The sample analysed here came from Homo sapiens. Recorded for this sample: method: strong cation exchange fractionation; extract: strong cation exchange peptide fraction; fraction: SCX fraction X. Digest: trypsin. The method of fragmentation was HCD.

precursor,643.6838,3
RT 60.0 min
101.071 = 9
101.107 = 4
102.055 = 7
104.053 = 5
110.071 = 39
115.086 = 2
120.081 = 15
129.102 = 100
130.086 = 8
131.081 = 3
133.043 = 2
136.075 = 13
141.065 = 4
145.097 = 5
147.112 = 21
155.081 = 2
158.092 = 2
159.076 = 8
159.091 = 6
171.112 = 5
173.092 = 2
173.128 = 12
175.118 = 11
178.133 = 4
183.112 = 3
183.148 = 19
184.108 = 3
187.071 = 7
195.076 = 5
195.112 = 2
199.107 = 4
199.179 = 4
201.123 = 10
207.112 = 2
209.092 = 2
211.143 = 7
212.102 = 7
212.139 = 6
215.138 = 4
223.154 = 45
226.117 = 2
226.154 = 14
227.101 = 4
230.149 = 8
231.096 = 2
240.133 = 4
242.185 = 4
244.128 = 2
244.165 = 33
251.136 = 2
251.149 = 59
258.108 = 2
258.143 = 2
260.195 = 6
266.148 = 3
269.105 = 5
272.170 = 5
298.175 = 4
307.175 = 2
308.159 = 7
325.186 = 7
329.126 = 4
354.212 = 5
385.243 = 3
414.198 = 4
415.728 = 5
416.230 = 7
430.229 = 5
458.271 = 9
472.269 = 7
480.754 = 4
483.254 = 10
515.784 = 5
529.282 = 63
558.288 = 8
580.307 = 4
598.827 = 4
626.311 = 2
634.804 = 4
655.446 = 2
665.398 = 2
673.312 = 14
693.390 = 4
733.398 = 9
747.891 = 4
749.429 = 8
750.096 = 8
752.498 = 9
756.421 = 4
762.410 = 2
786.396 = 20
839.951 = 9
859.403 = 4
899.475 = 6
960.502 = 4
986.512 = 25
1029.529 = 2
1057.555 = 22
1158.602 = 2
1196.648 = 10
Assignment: HLPKQEPISIIDQGEPK (99%)
PTMs: none | Theoretical neutral mass: 1928.0367 Da | Share of listed intensity explained: 54% | Protein's organism: Homo sapiens | Neutral mass: 1928.030 Da
What each peak is: 147.11 -> y1, 244.17 -> y2, 430.23 -> y4, 558.29 -> y5, 673.31 -> y6, 786.40 -> y7, 899.48 -> y8, 986.51 -> y9, 1196.65 -> y11, 598.83 -> y11^2, 839.95 -> y15^2, 251.15 -> b2, 733.40 -> b6, 415.73 -> b7^2, 472.27 -> b8^2, 515.78 -> b9^2, 129.10 -> y1-18, 130.09 -> y1-17, 226.15 -> y2-18, 223.15 -> a2, 298.18 -> internal PIS, 354.21 -> internal PKQ, 414.20 -> internal IDQG, 483.25 -> internal PKQE, 580.31 -> internal PKQEP, 693.39 -> internal PKQEPI, 101.07 -> imm Q, 101.11 -> imm K, 102.06 -> imm E, 110.07 -> imm H